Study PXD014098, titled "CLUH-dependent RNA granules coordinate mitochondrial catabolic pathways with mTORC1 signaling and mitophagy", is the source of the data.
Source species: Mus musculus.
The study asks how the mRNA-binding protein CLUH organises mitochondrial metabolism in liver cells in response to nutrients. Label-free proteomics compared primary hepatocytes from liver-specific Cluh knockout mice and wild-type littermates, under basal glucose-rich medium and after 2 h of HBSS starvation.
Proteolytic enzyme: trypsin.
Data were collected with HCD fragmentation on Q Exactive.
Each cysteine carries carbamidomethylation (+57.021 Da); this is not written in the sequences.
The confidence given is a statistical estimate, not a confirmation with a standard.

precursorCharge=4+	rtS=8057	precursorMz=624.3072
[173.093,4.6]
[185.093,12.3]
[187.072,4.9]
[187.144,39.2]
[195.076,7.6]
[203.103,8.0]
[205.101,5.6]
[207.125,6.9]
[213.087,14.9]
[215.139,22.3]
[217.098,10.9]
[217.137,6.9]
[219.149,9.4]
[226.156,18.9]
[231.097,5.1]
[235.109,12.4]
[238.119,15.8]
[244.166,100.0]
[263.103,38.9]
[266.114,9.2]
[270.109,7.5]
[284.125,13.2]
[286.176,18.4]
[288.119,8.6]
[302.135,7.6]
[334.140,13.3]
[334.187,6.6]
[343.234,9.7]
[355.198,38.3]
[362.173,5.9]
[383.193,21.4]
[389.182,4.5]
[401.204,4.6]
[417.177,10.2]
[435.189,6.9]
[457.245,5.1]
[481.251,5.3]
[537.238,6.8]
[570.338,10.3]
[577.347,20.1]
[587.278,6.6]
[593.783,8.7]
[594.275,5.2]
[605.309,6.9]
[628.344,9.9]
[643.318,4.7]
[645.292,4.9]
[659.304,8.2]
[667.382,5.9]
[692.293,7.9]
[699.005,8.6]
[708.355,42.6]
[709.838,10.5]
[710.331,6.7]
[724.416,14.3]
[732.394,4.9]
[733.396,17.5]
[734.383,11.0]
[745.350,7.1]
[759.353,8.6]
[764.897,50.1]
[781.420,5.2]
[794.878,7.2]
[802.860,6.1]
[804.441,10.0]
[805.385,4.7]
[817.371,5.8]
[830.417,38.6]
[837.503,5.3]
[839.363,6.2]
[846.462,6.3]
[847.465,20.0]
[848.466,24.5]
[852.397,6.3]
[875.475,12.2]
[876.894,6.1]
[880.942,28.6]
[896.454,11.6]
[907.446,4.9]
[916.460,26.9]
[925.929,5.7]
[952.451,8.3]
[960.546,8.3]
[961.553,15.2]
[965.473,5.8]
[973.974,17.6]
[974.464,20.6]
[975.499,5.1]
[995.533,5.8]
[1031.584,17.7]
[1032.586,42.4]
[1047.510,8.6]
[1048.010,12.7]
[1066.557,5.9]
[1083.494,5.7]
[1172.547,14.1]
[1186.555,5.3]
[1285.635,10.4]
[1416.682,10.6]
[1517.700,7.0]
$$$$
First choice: ETAVFDATMICSGHHIFPHVPK
Confidence: secure
Mods: only the fixed ones | Formula: C112H168N30O31S2 | Calculated mass: 2493.1933 Da | Intensity explained: 42% | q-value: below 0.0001 | Source protein: Flavin-containing monooxygenase 3 (Fmo3, P97501) | Protein positions: 136-157 | Taxon: Mus musculus | Neutral mass: 2493.200 Da | Stretches of unproven order: E1-T2, S12-H15, P18-H19, P21-K22
What each peak is: y2 = 244.17, y13^2 = 764.90, y12^2 = 708.36, y14^2 = 830.42, y15^2 = 880.94, y16^2 = 916.46, b4-H2O = 383.19, y5 = 577.35, y2-H2O = 226.16, y17^2 = 973.97, b2-H2O = 213.09, y6 = 724.42, FDA internal = 334.14, b3-H2O = 284.13, y18^2 13C = 1048.01, y11^2 = 628.34, y3 = 343.23, y18^2 = 1047.51, DAT internal = 288.12, a2 = 203.10, b3 = 302.14, DAT-H2O internal = 270.11, FDAT internal = 435.19, PHV internal = 334.19, b16-H2O^2 = 876.89, VFD internal = 362.17, b8-H2O = 817.37, y7 = 837.50, b2 = 231.10, b6-H2O = 645.29, b4 = 401.20